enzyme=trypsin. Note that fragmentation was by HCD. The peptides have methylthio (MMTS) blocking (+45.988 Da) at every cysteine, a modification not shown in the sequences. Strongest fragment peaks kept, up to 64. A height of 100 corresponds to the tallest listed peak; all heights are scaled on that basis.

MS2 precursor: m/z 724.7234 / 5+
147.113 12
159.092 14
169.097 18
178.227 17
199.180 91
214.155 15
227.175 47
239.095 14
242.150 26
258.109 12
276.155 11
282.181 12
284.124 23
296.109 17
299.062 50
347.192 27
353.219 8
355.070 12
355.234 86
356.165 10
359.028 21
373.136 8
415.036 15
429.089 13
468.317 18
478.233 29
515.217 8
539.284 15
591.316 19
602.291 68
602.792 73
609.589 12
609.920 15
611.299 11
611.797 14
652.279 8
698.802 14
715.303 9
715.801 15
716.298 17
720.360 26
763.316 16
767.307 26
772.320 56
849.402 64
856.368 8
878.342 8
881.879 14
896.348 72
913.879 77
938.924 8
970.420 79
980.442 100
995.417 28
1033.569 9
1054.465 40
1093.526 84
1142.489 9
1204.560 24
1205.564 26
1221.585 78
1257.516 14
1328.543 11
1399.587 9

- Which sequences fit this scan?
  KAHCLSEVEHDTM[Oxidation]PADLPAIAADFVEDQEVCK
Chance of being right: 0.99

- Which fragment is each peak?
  147.11  y1
258.11  internal-AAD
282.18  internal-LPA
284.12  internal-PAD
296.11  y2
353.22  internal-PAIA
373.14  internal-EDQ
515.22  b13^3
539.28  internal-PAIAAD
609.59  b16^3
609.92  b16^3+i
652.28  y5
698.80  b12^2
763.32  b13-18^2
767.31  y6
772.32  b13^2
856.37  b15^2
878.34  y7-18
896.35  y7
913.88  b16^2
970.42  b17^2
995.42  y8
1054.47  b19^2
1142.49  y9
1257.52  y10
1328.54  y11
1399.59  y12
Probably co-isolated: LIQLMEEIMAEK (2+, m/z 724.38): b2 227.18, y2 276.16, y3 347.19, b3 355.23, b4 468.32, y4 478.23, y5 591.32, y6 720.36, y7 849.40, y8 980.44, y9 1093.53, y10 1221.59